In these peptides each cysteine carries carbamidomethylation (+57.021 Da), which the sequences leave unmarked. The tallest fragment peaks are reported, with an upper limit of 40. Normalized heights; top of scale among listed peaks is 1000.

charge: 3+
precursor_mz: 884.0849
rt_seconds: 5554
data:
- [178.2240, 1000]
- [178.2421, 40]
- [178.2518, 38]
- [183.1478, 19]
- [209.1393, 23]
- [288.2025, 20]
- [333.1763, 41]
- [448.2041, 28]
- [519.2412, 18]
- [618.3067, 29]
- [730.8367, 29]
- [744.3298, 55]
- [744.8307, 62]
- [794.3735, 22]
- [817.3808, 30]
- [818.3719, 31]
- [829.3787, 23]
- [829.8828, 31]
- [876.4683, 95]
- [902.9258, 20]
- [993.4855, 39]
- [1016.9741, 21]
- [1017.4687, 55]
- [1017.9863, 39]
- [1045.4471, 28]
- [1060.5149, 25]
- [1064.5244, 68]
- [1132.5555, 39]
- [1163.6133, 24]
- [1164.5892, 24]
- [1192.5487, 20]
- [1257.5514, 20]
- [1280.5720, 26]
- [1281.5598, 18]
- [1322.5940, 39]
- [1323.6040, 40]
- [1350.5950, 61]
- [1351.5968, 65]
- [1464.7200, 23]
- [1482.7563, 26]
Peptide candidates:
1. ERTDTVDNNFSAHVAFLDVADGEK, probability 0.90
PTMs: none
Molecular formula: C113H172N32O42
Calculated monoisotopic mass: 2649.2307 Da
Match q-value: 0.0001
Order taken from the database: E1-D7, F10-A12, L17-D18, G22-K24
Matched peaks: 333.1763 is y3, 448.2041 is y4, 519.2412 is y5, 618.3067 is y6, 993.4855 is y9, 1064.5244 is y10, 1163.6133 is y11, 817.3808 is b7, 1045.4471 is b9, 1350.5950 is b12, 744.3298 is b13(2+), 829.3787 is b15(2+), 902.9258 is b16(2+), 1016.9741 is b18(2+), 1322.5940 is a12, 744.8307 is b13(2+) 13C, 829.8828 is b15(2+) 13C, 1323.6040 is a12 13C, 1351.5968 is b12 13C

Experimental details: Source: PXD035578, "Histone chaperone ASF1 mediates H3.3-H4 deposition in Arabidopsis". Sample origin: Arabidopsis thaliana. The sample: strain: Col-0; method: IP-MS, 140 min gradient, Orbitrap. Proteolysis was carried out with trypsin. Fragmentation by HCD.